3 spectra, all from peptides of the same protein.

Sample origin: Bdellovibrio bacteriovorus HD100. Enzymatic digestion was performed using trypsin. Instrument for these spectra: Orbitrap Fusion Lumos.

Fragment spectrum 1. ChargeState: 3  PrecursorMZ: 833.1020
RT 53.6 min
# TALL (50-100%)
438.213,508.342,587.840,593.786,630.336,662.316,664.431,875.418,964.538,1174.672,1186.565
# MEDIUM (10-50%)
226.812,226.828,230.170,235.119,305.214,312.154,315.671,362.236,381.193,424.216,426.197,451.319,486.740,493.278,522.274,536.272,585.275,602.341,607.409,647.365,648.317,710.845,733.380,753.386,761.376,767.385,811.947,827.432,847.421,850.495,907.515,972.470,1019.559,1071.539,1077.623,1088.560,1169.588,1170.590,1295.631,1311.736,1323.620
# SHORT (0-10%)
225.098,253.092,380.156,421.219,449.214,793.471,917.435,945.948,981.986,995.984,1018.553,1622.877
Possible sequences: {"[+304.2071]-GMHMNPVDHPLGGGEGVGK[+304.2071]": "99%"}
What each peak is:
875.418 → b5
593.786 → b8++
1174.672 → y10
508.342 → y2
1186.565 → b8
438.213 → b5++
964.538 → y8
630.336 → b3
664.431 → y4
662.316 → b9++
587.840 → y10++
761.376 → b4
493.278 → b2
907.515 → y7
1077.623 → y9
486.740 → b6++
1323.620 → b9
647.365 → y11-H2O++
827.432 → precursor-NH3+++
451.319 → y1
315.671 → b3++
1071.539 → b7
607.409 → y3
602.341 → a3
850.495 → y6
536.272 → b7++
710.845 → b10++
312.154 → internal PVD
733.380 → a4
362.236 → b1
1311.736 → y11
811.947 → y14++
585.275 → b8-NH3++
305.214 → whole tag
767.385 → b11++
1295.631 → a9
235.119 → internal HP
972.470 → b6
381.193 → b4++
426.197 → internal NPVD
847.421 → a5
793.471 → y5
449.214 → internal PVDH
917.435 → b15++
1622.877 → y14
945.948 → b16++
225.098 → internal DH-CO
253.092 → internal DH

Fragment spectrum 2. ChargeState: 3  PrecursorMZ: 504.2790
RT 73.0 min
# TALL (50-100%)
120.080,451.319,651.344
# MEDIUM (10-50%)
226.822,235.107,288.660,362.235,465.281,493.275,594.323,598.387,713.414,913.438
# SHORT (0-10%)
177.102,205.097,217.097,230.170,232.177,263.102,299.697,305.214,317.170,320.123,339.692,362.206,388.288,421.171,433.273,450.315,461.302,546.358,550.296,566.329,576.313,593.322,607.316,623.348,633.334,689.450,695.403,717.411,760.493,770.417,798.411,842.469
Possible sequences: {"[+304.2071]-GMTGFDFK[+304.2071]": "99%"}
What each peak is:
120.080 → immonium F
451.319 → y1
651.344 → b4
598.387 → y2
493.275 → b2
362.235 → b1
594.323 → b3
713.414 → y3
913.438 → b6
235.107 → internal FD-CO
465.281 → a2
177.102 → internal GF-CO
305.214 → whole tag
263.102 → internal FD
633.334 → b4-H2O
695.403 → y3-H2O
770.417 → a5
205.097 → internal GF
299.697 → y2++
566.329 → a3
320.123 → internal GFD
798.411 → b5
576.313 → b3-H2O
623.348 → a4
421.171 → internal TGFD
842.469 → y4-H2O

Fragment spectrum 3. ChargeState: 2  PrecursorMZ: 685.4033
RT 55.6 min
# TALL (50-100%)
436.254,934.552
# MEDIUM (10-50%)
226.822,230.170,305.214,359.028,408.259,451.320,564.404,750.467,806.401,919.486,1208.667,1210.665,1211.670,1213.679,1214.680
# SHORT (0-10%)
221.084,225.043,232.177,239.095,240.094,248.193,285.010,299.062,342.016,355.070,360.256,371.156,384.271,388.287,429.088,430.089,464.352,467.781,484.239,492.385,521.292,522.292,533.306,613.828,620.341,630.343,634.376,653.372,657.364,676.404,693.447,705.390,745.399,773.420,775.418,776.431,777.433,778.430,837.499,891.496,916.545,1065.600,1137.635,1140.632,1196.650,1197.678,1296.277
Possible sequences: {"[+304.2071]-MPSGELK[+304.2071]": "99%"}
What each peak is:
934.552 → y6
436.254 → b1
408.259 → a1
451.320 → y1
305.214 → whole tag
564.404 → y2
750.467 → y4
806.401 → b5
919.486 → b6
837.499 → y5
676.404 → precursor-H2O++
371.156 → internal PSGE
620.341 → b3
467.781 → y6++
916.545 → y6-H2O
533.306 → b2
891.496 → a6
484.239 → internal PSGEL
693.447 → y3

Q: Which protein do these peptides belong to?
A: Large ribosomal subunit protein uL2 (rplB, Q6MJ17).

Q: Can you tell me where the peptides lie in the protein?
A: GMTGFDFK (15-22), MPSGELK (176-182), GMHMNPVDHPLGGGEGVGK (222-240).

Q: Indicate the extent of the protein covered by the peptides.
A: 34 of 272 residues, which is 12%.